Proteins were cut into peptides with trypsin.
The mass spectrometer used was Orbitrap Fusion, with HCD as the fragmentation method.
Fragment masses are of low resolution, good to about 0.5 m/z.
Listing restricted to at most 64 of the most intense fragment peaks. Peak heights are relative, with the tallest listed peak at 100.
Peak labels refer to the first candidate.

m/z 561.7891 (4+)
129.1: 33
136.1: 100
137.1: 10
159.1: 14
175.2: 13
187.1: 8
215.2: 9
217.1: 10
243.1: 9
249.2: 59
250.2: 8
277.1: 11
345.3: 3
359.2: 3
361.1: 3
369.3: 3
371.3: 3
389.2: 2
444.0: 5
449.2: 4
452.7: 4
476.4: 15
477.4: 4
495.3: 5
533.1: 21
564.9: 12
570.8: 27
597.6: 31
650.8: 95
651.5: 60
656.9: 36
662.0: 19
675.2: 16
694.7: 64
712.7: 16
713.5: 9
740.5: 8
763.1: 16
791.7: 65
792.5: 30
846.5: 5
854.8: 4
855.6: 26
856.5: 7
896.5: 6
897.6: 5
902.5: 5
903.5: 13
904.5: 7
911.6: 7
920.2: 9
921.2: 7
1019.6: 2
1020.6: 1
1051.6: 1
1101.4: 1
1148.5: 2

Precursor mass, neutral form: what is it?
It comes to 2243.127 Da, via (m/z − 1.00728) × 4.

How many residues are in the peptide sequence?
18 residues long.

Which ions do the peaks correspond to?
imm(Y) (136.1) | y1 (175.2) | a2 (249.2) | b2 (277.1) | y7^2+ (476.4) | y8^2+ (533.1) | y14^3+ (570.8) | y9^2+ (597.6) | y16^3+ (656.9) | y10^2+ (662.0) | y17^3+ (694.7) | y11^2+ (712.7) | y12^2+ or b13^2+ (763.1) | y13^2+ (791.7) | y14-18^2+ (846.5) | y14^2+ (855.6) | y15^2+ (920.2) | b9 (1051.6)

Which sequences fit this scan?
{"YLEEKGTTEEICQIYLRR": "99%"}

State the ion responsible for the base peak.
The annotation at m/z 136.1 is imm(Y), which stands for the immonium ion of tyrosine.

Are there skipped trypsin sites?
2 found, after K5 and R17.

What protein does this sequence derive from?
Eukaryotic translation initiation factor 3 subunit C (Eif3c, Q8R1B4), residues 487 to 504.